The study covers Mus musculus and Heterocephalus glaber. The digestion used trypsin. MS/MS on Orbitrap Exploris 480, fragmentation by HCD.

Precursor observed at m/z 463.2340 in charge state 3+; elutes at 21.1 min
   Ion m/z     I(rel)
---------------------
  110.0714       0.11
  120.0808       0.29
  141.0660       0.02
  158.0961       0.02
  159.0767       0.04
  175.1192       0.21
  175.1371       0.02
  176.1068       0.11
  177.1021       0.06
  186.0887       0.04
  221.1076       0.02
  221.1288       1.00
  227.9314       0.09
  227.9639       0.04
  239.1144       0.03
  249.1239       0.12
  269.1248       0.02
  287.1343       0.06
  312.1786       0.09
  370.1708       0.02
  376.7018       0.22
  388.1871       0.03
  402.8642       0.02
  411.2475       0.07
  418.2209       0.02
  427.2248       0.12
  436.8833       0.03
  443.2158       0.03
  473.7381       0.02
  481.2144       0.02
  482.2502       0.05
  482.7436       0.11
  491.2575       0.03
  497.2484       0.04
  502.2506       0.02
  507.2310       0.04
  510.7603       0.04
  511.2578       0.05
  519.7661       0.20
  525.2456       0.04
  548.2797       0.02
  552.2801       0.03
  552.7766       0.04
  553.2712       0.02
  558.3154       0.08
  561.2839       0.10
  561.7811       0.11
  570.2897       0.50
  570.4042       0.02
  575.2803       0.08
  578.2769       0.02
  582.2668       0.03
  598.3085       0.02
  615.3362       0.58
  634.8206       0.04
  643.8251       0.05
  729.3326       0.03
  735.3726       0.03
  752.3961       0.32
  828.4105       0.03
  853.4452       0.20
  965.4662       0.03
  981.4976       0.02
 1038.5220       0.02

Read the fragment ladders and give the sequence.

For the precursor at m/z 463.2340 in charge state 3+, the neutral mass is 1386.680 Da.

y series, read from the C-terminus, beginning at water plus a proton (19.018):
y1 175.1192: +156.1014 = R
y2 312.1786: +137.0594 = H
y3 411.2475: +99.0689 = V
y4 558.3154: +147.0679 = F
y5 615.3362: +57.0208 = G
y6 752.3961: +137.0599 = H
y7 853.4452: +101.0491 = T
y8 981.4976: +128.0524 = Q
y9 1038.5220: +57.0244 = G
Mass difference, last y ion to MH+: 349.17 = a gap that this step does not resolve

Reading, N- to C-terminus: [349.17]GQTHGFVHR (unresolved stretches are given as masses).

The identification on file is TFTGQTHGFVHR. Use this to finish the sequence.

349.17: TFT, 349.164 by calculation
Whole peptide: calculated 1386.679 Da, measured 1386.680.

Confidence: high, 99%
Identified fragments:
  110.0714 immonium H
  120.0808 immonium F
  141.0660 internal-TG-H2O
  159.0767 internal-TG
  175.1192 y1
  186.0887 internal-GQ
  221.1288 a2
  239.1144 internal-TH
  249.1239 b2
  269.1248 internal-TGQ-H2O
  287.1343 internal-TGQ
  312.1786 y2
  376.7018 y6 2+
  411.2475 y3
  418.2209 y7-H2O 2+
  427.2248 y7 2+
  482.2502 y8-H2O 2+
  482.7436 y8-NH3 2+
  491.2575 y8 2+
  510.7603 y9-H2O 2+
  511.2578 y9-NH3 2+
  519.7661 y9 2+
  558.3154 y4
  561.2839 y10-H2O 2+
  561.7811 y10-NH3 2+
  570.2897 y10 2+
  598.3085 y5-NH3
  615.3362 y5
  634.8206 y11-H2O 2+
  643.8251 y11 2+
  735.3726 y6-NH3
  752.3961 y6
  853.4452 y7
  981.4976 y8
  1038.5220 y9